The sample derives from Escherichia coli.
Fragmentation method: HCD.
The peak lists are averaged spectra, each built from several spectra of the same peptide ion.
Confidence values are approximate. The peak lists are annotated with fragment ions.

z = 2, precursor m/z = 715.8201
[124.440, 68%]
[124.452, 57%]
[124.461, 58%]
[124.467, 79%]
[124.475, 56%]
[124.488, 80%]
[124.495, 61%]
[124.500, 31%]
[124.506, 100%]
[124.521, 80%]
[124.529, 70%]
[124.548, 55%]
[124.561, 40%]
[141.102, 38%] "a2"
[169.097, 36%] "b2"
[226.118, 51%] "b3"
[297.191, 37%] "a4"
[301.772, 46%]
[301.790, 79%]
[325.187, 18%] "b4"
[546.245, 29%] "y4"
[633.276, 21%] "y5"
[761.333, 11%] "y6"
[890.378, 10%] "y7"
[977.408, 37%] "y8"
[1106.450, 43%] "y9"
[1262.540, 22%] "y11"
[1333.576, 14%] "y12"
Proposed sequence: PAGVESEQSPNC[+57.0215]R, 99%
Chemical formula: C56H91N19O23S | Explained intensity: 28% | From protein: Anthranilate synthase component 1 (trpE, P00895) | Organism: Escherichia coli